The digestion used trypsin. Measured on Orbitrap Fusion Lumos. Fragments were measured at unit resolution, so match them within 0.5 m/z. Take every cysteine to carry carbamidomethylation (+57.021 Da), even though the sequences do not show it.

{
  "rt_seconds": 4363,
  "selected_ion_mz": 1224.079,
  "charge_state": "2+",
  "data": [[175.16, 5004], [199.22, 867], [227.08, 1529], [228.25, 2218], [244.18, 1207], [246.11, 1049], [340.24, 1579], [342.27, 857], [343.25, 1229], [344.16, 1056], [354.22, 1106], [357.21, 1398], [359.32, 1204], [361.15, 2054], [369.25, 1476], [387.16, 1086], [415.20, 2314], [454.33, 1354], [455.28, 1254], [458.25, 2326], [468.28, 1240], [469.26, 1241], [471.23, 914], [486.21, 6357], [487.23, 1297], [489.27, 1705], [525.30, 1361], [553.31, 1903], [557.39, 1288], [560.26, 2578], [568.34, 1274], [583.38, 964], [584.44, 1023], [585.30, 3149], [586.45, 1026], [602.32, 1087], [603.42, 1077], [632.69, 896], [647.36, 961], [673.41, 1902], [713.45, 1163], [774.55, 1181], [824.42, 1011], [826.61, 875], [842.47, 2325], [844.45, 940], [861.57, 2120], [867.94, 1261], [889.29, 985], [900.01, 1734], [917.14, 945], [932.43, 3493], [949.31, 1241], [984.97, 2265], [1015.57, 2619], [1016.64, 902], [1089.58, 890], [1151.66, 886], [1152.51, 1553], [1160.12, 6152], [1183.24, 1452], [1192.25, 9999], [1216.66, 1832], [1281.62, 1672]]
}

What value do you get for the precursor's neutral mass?
Neutral mass: 2446.143 Da; formula: (m/z − 1.00728) × 2.

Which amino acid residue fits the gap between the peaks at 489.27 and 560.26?
Gap: 70.99 | Match: alanine (A) | Residue mass: 71.04

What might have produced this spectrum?
AVEDAVKEM(+15.99)LEHM(+15.99)ASTLAQGER
Estimated probability: 99%

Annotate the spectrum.
* 175.16 = y1
* 361.15 = y3
* 489.27 = y4
* 560.26 = y5
* 673.41 = y6
* 774.55 = y7
* 861.57 = y8
* 932.43 = y9
* 1216.66 = y11
* 867.94 = y15++
* 415.20 = b4
* 486.21 = b5
* 585.30 = b6
* 713.45 = b7
* 842.47 = b8
* 471.23 = y4-H2O
* 844.45 = y8-NH3
* 468.28 = b5-H2O
* 824.42 = b8-H2O
* 387.16 = a4
* 458.25 = a5
* 557.39 = a6
* 487.23 = b5 13C
* 586.45 = b6 13C

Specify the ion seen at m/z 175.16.
The m/z 175.16 peak is y1, meaning the last residue (R), charge 1+.

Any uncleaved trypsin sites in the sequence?
1; cleavage was missed after K7.